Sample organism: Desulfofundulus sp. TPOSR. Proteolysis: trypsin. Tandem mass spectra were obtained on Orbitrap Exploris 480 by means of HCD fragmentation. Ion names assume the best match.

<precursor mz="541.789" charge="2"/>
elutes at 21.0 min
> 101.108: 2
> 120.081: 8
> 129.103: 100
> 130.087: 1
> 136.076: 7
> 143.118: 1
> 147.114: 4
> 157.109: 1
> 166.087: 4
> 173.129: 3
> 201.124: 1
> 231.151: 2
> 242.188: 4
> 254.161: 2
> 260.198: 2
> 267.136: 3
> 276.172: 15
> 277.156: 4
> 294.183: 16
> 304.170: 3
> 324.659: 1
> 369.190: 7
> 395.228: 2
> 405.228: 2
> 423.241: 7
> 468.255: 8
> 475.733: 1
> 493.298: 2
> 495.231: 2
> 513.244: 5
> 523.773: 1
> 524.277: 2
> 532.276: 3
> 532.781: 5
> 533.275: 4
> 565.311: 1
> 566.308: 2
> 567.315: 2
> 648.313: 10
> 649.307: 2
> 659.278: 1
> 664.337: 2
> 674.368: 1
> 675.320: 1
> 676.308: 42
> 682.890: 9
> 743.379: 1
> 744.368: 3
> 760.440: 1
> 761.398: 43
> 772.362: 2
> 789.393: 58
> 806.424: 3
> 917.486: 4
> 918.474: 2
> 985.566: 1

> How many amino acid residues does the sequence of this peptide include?
9 residues in total.

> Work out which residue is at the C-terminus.
The residue is phenylalanine (F).

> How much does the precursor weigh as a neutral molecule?
Neutral mass = 2 × (m/z − 1.00728) = 1081.563 Da.

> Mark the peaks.
y1 +F = 166.087, y2 +K = 294.183, b2 +RP = 254.161, b3 +D = 369.190, b5 +GS = 513.244, b6 +Y = 676.308, b7 +I = 789.393, b8 +K = 917.486, y2-18 = 276.172, y2-17 = 277.156, b5-18 = 495.231, b6-17 = 659.278, b7-17 = 772.362, a6 = 648.313, a7 = 761.398, prec-18^2 = 532.781, prec-17^2 = 533.275, imm K = 101.108, imm F = 120.081, imm Y = 136.076

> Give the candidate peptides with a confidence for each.
  RPDGSYIKF [99%]

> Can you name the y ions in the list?
y1 and y2.

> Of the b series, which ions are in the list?
b2, b3, b5, b6, b7 and b8.

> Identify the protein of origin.
Large ribosomal subunit protein uL14 (rplN, A0A6N7ILX6, Desulfofundulus thermobenzoicus), residues 71 to 79 (shared; other genes: 1).